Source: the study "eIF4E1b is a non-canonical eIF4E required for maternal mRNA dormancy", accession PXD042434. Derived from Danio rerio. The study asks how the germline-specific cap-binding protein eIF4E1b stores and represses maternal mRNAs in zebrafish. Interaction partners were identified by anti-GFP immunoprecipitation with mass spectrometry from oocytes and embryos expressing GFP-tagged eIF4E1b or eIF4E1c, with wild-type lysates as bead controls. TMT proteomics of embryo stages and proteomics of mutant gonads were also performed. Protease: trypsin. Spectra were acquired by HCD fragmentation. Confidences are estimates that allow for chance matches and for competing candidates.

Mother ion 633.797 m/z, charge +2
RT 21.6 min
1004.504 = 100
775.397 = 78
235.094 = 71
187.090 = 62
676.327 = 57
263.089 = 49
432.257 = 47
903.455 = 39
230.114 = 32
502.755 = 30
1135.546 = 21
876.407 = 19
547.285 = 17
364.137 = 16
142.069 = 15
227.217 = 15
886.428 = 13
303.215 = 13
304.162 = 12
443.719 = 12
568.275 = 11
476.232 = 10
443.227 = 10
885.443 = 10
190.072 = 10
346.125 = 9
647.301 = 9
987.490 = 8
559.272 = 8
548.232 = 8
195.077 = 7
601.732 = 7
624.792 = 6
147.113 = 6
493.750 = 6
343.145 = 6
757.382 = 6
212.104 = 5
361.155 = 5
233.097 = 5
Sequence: MMTQVEDERK (almost certain)
Elemental formula: C50H87N15O19S2
Bond coverage: 9 of 9
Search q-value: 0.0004
Taxon: Danio rerio
Neutral mass: 1265.579 Da
Termini: one end was not made by the enzyme
Residues whose order the peaks leave open: none
Peak annotations:
147.113: y(1)
212.104: internal-TQ-H2O
230.114: internal-TQ
233.097: internal-MT
235.094: a(2)
263.089: b(2)
303.215: y(2)
343.145: internal-MTQ-H2O
346.125: b(3)-H2O
361.155: internal-MTQ
364.137: b(3)
432.257: y(3)
443.227: y(7)-H2O²⁺
443.719: y(7)-NH3²⁺
493.750: y(8)-H2O²⁺
502.755: y(8)²⁺
547.285: y(4)
559.272: y(9)-H2O²⁺
568.275: y(9)²⁺
624.792: precursor-H2O²⁺
676.327: y(5)
757.382: y(6)-H2O
775.397: y(6)
885.443: y(7)-H2O
886.428: y(7)-NH3
903.455: y(7)
1004.504: y(8)
1135.546: y(9)